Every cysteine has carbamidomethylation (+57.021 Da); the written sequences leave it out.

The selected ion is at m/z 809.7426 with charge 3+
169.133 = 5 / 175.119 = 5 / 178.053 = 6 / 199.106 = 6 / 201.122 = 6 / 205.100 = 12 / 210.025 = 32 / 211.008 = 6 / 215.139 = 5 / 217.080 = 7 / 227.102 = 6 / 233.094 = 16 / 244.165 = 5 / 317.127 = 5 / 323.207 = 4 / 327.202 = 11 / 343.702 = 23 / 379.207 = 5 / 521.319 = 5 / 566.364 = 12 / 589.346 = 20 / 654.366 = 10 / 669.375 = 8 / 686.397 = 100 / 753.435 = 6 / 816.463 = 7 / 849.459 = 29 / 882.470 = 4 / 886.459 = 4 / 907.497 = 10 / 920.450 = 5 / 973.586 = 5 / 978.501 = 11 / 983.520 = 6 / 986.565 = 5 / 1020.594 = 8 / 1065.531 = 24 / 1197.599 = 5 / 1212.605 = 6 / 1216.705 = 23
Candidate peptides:
- MTPTKPMVVETFSEYPPLGRF (prob. 0.90)
Modified residues: none
Formula: C112H171N25O31S2
Calculated monoisotopic mass: 2426.2014 Da
Share of listed intensity explained: 63%
Backbone bonds with an ion: 9 of 20
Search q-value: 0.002
Order taken from the database: M1-T2, P3-V8, V9-T11, P17-L18, G19-F21
Fragment assignments: 199.106 -> TP internal; 205.100 -> a2; 217.080 -> SE internal; 233.094 -> b2; 327.202 -> PTK internal; 343.702 -> y6²⁺; 379.207 -> y3; 521.319 -> PPLGR internal; 589.346 -> y5; 654.366 -> PTKPMV internal; 669.375 -> y6-NH3; 686.397 -> y6; 849.459 -> y7; 886.459 -> b8; 978.501 -> y8; 1065.531 -> y9; 1197.599 -> b11-H2O; 1212.605 -> y10

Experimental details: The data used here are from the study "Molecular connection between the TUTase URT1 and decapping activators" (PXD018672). Sample source (organism): Arabidopsis thaliana. The digest was prepared with trypsin.